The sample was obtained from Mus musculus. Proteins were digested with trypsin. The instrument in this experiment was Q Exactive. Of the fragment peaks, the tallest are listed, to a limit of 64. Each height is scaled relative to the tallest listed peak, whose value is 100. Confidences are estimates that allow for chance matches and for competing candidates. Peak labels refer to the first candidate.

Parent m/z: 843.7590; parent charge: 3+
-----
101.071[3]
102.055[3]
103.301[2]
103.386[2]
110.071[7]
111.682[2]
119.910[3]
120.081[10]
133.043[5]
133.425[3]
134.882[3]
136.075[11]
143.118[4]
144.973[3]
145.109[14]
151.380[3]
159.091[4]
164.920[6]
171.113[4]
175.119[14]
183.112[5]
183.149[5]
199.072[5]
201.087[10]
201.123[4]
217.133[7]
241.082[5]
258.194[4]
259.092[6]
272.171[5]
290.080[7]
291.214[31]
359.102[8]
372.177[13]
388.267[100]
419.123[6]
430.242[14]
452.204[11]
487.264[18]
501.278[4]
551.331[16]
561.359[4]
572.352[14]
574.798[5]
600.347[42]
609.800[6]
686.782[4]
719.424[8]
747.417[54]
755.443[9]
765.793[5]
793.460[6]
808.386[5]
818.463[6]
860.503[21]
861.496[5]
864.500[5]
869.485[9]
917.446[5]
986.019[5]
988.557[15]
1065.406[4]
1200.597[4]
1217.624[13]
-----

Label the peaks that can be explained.
291.21: y1; 388.27: y2; 551.33: y3; 793.46: y5; 864.50: y6; 258.19: b1; 430.24: b3; 487.26: b4; 600.35: b5; 747.42: b6; 860.50: b7; 988.56: b8; 572.35: a5; 719.42: a6; 143.12: GL-CO internal; 171.11: GL internal; 201.09: AE internal; 241.08: EE-H2O internal; 259.09: EE internal; 290.08: C(cam)E internal; 419.12: C(cam)EE internal; 101.07: Q immonium; 102.06: E immonium; 120.08: F immonium; 133.04: C(cam) immonium; 136.08: Y immonium; 145.11: tag ion

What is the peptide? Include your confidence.
(itraq4)-LGDGLFLQC(cam)C(cam)EEVAELYPK(itraq4) (very strong)

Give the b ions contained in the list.
b1, b3, b4, b5, b6, b7 and b8.

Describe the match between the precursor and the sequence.
The calculated m/z is 843.7584, so the error is +0.7 ppm.